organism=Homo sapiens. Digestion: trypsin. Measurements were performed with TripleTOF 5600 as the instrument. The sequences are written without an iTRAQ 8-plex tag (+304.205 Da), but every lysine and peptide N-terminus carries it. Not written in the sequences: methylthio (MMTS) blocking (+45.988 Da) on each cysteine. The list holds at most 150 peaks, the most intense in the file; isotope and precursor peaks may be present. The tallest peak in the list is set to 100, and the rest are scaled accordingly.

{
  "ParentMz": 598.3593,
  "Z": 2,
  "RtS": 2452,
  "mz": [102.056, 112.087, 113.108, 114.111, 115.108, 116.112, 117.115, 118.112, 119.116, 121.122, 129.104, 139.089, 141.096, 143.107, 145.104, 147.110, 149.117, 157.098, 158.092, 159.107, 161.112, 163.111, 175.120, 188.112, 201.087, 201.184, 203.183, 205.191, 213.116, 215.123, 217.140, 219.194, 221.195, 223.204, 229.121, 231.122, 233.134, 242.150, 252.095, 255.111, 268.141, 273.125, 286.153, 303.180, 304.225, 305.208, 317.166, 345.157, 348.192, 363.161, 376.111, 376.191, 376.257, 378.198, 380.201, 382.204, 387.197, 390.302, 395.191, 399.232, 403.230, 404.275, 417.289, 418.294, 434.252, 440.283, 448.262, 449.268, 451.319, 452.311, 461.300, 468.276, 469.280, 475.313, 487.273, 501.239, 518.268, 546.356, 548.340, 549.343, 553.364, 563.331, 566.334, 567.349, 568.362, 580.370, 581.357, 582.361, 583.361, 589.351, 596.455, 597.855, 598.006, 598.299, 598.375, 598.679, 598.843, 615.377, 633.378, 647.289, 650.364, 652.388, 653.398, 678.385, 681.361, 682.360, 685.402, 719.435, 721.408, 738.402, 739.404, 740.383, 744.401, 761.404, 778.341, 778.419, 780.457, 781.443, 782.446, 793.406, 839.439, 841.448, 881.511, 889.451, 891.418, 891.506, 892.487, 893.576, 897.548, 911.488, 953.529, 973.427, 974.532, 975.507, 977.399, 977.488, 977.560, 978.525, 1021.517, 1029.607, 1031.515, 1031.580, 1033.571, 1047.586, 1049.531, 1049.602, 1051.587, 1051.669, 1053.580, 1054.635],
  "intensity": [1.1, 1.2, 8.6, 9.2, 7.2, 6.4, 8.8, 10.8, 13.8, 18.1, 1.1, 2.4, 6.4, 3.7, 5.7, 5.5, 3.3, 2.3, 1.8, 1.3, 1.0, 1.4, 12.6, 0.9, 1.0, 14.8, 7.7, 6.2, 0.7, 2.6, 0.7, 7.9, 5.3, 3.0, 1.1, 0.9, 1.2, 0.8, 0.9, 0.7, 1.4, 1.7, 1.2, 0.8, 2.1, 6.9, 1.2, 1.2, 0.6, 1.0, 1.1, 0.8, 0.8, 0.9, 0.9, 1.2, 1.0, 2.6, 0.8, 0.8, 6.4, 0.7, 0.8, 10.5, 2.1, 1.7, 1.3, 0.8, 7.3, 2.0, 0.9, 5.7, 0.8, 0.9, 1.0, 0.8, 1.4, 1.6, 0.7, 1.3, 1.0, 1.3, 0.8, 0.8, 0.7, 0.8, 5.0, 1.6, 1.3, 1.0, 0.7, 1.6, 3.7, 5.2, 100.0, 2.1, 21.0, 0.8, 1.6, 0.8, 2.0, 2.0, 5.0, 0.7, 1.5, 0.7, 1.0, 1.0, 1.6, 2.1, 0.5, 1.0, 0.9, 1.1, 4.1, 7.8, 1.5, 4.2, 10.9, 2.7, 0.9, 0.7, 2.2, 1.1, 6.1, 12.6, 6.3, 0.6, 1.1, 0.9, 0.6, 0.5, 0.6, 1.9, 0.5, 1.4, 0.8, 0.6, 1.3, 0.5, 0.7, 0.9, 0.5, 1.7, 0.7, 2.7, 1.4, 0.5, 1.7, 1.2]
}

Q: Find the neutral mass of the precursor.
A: 1194.704 Da [(m/z − 1.00728) × 2].

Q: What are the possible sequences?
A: IGASFLQR
Posterior probability: 0.99
Not ruled out: none in contention

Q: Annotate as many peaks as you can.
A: tag reporter = 121.122, tag reporter = 119.116, y1 = 175.120, tag reporter = 118.112, b1 = 418.294, tag reporter = 114.111, tag reporter = 117.115, tag reporter = 113.108, y7 = 778.419, tag reporter = 115.108, tag reporter = 116.112, a1 = 390.302, y5 = 650.364, y1-NH3 = 158.092, y6 = 721.408, b3 = 546.356, b4 = 633.378, b5 = 780.457, y4 = 563.331, immonium R-NH3 = 112.087, y5-NH3++ = 317.166, y2-NH3 = 286.153, y7-NH3 = 761.404, parent-H2O++ = 589.351, b2 = 475.313, y3-NH3 = 399.232, b4-H2O = 615.377, y2 = 303.180

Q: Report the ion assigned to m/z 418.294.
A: m/z 418.294 is assigned as b1, that is, the first residue (I), charge 1+.

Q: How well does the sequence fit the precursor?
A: The error is +1.1 ppm, given a calculated m/z of 598.3587.

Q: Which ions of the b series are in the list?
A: b1, b2, b3, b4 and b5.

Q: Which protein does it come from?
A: Aspartate aminotransferase, mitochondrial (GOT2, P00505), residues 140 to 147.